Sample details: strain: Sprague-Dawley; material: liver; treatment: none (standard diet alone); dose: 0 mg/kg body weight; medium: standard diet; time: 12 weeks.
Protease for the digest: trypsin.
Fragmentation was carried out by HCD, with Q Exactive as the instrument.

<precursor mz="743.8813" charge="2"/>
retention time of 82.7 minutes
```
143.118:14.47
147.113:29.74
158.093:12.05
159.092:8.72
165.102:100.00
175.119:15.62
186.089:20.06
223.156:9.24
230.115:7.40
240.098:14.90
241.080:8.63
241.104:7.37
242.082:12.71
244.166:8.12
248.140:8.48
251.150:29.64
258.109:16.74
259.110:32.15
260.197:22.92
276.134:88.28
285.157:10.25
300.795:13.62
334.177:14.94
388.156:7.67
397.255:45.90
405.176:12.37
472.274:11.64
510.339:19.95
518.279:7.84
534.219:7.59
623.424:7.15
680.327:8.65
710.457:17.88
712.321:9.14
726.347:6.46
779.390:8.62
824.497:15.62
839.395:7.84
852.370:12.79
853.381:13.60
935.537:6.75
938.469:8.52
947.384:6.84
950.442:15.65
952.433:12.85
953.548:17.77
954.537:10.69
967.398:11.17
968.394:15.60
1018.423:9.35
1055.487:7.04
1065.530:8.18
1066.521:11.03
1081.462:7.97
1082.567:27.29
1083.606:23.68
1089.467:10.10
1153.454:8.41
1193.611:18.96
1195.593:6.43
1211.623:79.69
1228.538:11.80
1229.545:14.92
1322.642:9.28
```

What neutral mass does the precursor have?
Take the m/z, subtract 1.00728, multiply what remains by 2, and you get 1485.748 Da.

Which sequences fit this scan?
FQEEENSLLHLK (99%)

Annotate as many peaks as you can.
147.113  y1
223.156  int(LH-CO)
230.115  int(QE-CO)
240.098  int(QE-H2O)
248.140  a2
251.150  int(LH)
258.109  int(QE)
259.110  b2-NH3
260.197  y2
276.134  b2
397.255  y3
405.176  b3
510.339  y4
534.219  b4
623.424  y5
710.457  y6
824.497  y7
935.537  y8-H2O
953.548  y8
1193.611  y10-H2O
1211.623  y10
1322.642  b11-H2O

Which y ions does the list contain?
y1, y2, y3, y4, y5, y6, y7, y8 and y10.

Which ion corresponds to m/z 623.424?
The m/z 623.424 peak is y5, meaning the last 5 residues (LLHLK), charge 1+.

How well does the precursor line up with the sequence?
Using the theoretical m/z of 743.8805, one obtains an error of +1.1 ppm.